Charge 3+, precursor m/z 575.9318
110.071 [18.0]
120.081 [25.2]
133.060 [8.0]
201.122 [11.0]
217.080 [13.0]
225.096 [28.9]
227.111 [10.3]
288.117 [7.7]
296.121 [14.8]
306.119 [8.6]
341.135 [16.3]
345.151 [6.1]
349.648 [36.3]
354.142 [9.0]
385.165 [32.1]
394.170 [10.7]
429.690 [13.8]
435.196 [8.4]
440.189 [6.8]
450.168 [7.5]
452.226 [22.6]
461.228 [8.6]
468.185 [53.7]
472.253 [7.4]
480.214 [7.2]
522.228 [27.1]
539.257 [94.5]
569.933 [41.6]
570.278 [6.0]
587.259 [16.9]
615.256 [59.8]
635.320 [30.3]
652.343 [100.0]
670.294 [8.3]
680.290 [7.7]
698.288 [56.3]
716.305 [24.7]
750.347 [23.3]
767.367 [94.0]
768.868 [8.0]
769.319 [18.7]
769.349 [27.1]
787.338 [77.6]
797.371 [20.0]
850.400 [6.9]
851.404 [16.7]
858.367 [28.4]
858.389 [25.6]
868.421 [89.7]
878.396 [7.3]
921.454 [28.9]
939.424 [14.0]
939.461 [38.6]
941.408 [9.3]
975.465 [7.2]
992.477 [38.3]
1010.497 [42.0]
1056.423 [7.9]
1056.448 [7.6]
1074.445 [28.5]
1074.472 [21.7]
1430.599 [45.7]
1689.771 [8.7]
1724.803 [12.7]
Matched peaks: 133.060 is y1 +N, 296.121 is y2 +Y, 452.226 is y3 +R, 539.257 is y4 +S, 652.343 is y5 +L, 767.367 is y6 +D, 868.421 is y7 +T, 939.461 is y8 +A, 1010.497 is y9 +A, 225.096 is b2 +HS, 354.142 is b3 +E, 468.185 is b4 +N, 615.256 is b5 +F, 716.305 is b6 +T, 787.338 is b7 +A, 394.170 is b7^2+, 858.367 is b8 +A, 429.690 is b8^2+, 480.214 is b9^2+ +T, 1074.445 is b10 +D, 797.371 is b14^2+, 435.196 is y3-NH3, 522.228 is y4-NH3, 635.320 is y5-NH3, 750.347 is y6-NH3, 850.400 is y7-H2O, 851.404 is y7-NH3, 921.454 is y8-H2O, 461.228 is y8-H2O^2+, 992.477 is y9-H2O, 450.168 is b4-H2O, 698.288 is b6-H2O, 349.648 is b6-H2O^2+, 769.319 is b7-H2O, 385.165 is b7-H2O^2+, 941.408 is b9-H2O, 1056.448 is b10-H2O, 440.189 is a4, 587.259 is a5, 569.933 is precursor-H2O^3+, 201.122 is int. LS, 217.080 is int. SE, 288.117 is int. ATD, 472.253 is int. DLSR, 110.071 is immonium H, 120.081 is immonium F
Candidates, best first:
1. HSENFTAATDLSRYN [secure, 99%]
PTMs: none
Calculated mass: 1724.7754 Da
Precursor mass error: -1.1 ppm
Bond coverage: 13 of 14
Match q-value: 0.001
Measured neutral mass: 1724.774 Da

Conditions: The sample is from Homo sapiens. The sample: run type: fraction series; strain: IHW09060; material: HLA-homozygous B lymphoblastoid cells; medium: RPMI with 15% fetal bovine serum and sodium pyruvate; extract: HLA-DQ-bound peptides (SPVL3 antibody affinity eluate); fraction: RP-HPLC fraction 19. Take into account that no protease digestion was applied to these peptides. Spectra from TripleTOF 5600.